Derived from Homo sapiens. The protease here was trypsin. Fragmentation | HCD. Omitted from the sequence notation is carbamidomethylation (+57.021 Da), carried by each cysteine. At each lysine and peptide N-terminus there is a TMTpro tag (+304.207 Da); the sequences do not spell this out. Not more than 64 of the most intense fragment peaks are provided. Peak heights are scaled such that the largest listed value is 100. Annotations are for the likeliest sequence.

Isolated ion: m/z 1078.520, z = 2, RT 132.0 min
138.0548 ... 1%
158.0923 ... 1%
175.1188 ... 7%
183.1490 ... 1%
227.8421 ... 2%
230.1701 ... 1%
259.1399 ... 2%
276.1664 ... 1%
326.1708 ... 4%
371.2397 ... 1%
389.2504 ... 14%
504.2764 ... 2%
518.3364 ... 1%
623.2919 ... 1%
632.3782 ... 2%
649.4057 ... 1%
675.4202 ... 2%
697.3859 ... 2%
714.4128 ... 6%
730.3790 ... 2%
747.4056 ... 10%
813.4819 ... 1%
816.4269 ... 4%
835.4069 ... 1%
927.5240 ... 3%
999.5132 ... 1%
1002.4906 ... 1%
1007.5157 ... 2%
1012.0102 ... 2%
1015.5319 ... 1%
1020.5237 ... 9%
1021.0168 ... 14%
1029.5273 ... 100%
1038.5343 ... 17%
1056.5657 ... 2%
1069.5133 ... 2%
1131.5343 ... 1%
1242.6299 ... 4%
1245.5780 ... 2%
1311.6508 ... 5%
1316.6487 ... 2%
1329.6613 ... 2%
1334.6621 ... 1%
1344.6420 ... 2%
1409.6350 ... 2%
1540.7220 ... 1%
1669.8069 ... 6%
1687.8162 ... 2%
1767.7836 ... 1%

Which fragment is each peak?
175.1188: y1, 276.1664: y2, 389.2504: y3, 504.2764: y4, 714.4128: y6, 813.4819: y7, 927.5240: y8, 1056.5657: y9, 1242.6299: y11, 1409.6350: y12, 518.3364: b2, 632.3782: b3, 747.4056: b4, 1767.7836: b13, 158.0923: y1-NH3, 259.1399: y2-NH3, 371.2397: y3-H2O, 697.3859: y6-NH3, 1311.6508: y12-H3PO4, 1540.7220: y14-H3PO4, 730.3790: b4-NH3, 816.4269: b5-H3PO4, 1002.4906: b7-H3PO4, 1131.5343: b8-H3PO4, 1245.5780: b9-H3PO4, 623.2919: b9-H3PO4^2, 1344.6420: b10-H3PO4, 1669.8069: b13-H3PO4, 835.4069: b13-H3PO4^2, 1029.5273: prec-H3PO4^2, 1069.5133: prec-H2O^2, 326.1708: internal PLD

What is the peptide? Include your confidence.
GRNDS(ph)GEENVPLDLTR
Assignment confidence: 99%

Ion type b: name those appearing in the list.
b2, b3, b4 and b13.

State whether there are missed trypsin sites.
Yes: after R2 (1 in all).